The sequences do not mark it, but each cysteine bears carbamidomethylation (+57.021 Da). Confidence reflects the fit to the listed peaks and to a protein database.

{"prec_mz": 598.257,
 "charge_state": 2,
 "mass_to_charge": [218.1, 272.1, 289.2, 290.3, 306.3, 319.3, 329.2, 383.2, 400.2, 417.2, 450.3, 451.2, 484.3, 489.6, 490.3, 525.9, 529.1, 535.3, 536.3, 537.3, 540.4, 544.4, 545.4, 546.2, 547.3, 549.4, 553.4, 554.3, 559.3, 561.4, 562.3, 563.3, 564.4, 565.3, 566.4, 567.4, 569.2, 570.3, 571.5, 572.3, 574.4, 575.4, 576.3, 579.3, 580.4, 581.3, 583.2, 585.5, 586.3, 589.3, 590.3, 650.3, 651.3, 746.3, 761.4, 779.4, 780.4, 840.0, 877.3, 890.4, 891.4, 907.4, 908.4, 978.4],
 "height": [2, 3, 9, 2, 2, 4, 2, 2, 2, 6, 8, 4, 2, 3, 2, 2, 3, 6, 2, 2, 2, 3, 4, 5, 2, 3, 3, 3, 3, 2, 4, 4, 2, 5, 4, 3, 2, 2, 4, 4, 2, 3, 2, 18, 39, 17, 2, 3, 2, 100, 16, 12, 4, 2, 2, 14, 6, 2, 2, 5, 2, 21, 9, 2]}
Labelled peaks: 319.3 (y3 +TAK), 450.3 (y4 +M), 579.3 (y5 +E), 650.3 (y6 +A), 779.4 (y7 +E), 907.4 (y8 +Q), 289.2 (b2 +CQ), 417.2 (b3 +Q), 546.2 (b4 +E), 746.3 (b6 +AE), 877.3 (b7 +M), 978.4 (b8 +T), 561.4 (y5-H2O), 562.3 (y5-NH3), 890.4 (y8-NH3), 272.1 (b2-NH3), 529.1 (b4-NH3), 589.3 (prec-H2O++), 547.3 (b4 iso1), 651.3 (y6 iso1), 780.4 (y7 iso1), 891.4 (y8-NH3 iso1), 908.4 (y8 iso1)
Top hit: CQQEAEMTAK 99%
Modifications: only the fixed ones; Intensity explained: 59%; Bonds covered: 7 of 9; Precursor neutral mass: 1194.499 Da; Residues whose order the peaks leave open: C1-Q2, A9-K10

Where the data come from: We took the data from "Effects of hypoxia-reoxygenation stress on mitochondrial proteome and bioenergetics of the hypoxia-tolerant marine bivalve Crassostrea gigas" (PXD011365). The sample was taken from Magallana gigas. Experimental condition: material: gill mitochondria; extract: phosphoprotein-enriched mitochondrial proteins. Proteins were proteolysed with trypsin. Fragment tolerance: 0.5 m/z.